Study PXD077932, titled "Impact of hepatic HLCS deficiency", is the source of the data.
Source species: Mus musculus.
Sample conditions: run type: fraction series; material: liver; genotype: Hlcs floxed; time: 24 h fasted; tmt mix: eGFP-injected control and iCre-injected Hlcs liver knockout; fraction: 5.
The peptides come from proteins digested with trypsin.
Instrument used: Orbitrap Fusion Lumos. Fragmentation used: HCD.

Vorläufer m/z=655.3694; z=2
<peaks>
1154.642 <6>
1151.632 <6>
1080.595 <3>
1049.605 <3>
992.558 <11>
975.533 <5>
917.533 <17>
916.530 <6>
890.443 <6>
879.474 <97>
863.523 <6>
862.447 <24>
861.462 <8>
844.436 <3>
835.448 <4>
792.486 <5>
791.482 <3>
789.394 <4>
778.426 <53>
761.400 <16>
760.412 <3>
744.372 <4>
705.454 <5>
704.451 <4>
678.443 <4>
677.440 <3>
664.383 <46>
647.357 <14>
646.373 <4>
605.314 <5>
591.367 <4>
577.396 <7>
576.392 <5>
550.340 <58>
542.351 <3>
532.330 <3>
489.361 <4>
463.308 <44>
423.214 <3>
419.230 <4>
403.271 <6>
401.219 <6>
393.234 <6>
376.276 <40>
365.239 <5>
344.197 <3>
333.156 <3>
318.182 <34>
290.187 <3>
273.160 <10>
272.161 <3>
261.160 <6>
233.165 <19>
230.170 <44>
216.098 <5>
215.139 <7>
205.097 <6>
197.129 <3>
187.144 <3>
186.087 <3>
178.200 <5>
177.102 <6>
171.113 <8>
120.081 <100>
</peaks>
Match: LGFITNNSSK[+229.1629] (prob. 0.99)
Mods: a TMT 6/10/11-plex tag on K10 | Molecular formula: C55[13C]4H97N14[15N]O18 | Theoretical neutral mass: 1308.7241 Da | Precursor mass error: +0.1 ppm | Explained intensity: 79% | Bonds covered: 8 of 9 | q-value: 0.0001
Ions assigned:
<peaks>
1154.642 <6> none
1151.632 <6> none
1080.595 <3> none
1049.605 <3> none
992.558 <11> y7
975.533 <5> y7-NH3
917.533 <17> none
916.530 <6> none
890.443 <6> none
879.474 <97> y6
863.523 <6> none
862.447 <24> y6-NH3
861.462 <8> y6-H2O
844.436 <3> none
835.448 <4> none
792.486 <5> none
791.482 <3> none
789.394 <4> none
778.426 <53> y5
761.400 <16> y5-NH3
760.412 <3> none
744.372 <4> none
705.454 <5> none
704.451 <4> none
678.443 <4> none
677.440 <3> none
664.383 <46> y4
647.357 <14> y4-NH3
646.373 <4> y4-H2O
605.314 <5> none
591.367 <4> none
577.396 <7> none
576.392 <5> none
550.340 <58> y3
542.351 <3> none
532.330 <3> y3-H2O
489.361 <4> none
463.308 <44> y2
423.214 <3> none
419.230 <4> GFIT internal
403.271 <6> none
401.219 <6> none
393.234 <6> none
376.276 <40> y1
365.239 <5> none
344.197 <3> none
333.156 <3> none
318.182 <34> b3
290.187 <3> a3
273.160 <10> none
272.161 <3> none
261.160 <6> FI internal
233.165 <19> FI-CO internal
230.170 <44> cleaved tag
216.098 <5> TN internal
215.139 <7> IT internal
205.097 <6> GF internal
197.129 <3> IT-H2O internal
187.144 <3> IT-CO internal
186.087 <3> none
178.200 <5> none
177.102 <6> GF-CO internal
171.113 <8> b2
120.081 <100> F immonium
</peaks>